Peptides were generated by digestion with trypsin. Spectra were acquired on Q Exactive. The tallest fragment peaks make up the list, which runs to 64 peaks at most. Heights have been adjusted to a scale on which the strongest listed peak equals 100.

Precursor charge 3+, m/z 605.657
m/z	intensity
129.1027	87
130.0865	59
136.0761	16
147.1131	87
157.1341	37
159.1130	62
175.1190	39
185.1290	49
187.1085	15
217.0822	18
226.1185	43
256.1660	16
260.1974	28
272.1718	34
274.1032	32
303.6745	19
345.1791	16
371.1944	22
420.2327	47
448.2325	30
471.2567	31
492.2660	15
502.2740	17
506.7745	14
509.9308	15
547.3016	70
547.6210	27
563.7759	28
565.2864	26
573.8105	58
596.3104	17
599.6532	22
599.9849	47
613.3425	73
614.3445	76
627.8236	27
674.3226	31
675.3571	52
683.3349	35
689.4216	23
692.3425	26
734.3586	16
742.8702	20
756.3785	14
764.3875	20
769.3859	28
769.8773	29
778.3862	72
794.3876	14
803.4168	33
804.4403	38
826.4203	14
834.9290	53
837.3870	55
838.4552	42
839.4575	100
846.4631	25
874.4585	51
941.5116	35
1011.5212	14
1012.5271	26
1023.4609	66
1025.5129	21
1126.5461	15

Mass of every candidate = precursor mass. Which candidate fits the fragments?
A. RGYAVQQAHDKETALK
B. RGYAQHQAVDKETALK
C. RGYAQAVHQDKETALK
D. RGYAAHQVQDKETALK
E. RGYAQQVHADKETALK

(A)

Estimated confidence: very strong
Fragment annotation: 147.1131: y(1) | 260.1974: y(2) | 689.4216: y(6) | 804.4403: y(7) | 941.5116: y(8) | 471.2567: y(8)++ | 506.7745: y(9)++ | 448.2325: b(4) | 547.3016: b(5) | 675.3571: b(6) | 803.4168: b(7) | 874.4585: b(8) | 1011.5212: b(9) | 1126.5461: b(10) | 563.7759: b(10)++ | 627.8236: b(11)++ | 692.3425: b(12)++ | 742.8702: b(13)++ | 778.3862: b(14)++ | 834.9290: b(15)++ | 129.1027: y(1)-H2O | 130.0865: y(1)-NH3 | 683.3349: b(12)-H2O++ | 734.3586: b(13)-NH3++ | 769.3859: b(14)-H2O++ | 769.8773: b(14)-NH3++ | 826.4203: b(15)-NH3++ | 846.4631: a(8) | 599.6532: prec-H2O+++ | 599.9849: prec-NH3+++ | 157.1341: int(AL-CO) | 185.1290: int(AL) | 136.0761: imm(Y)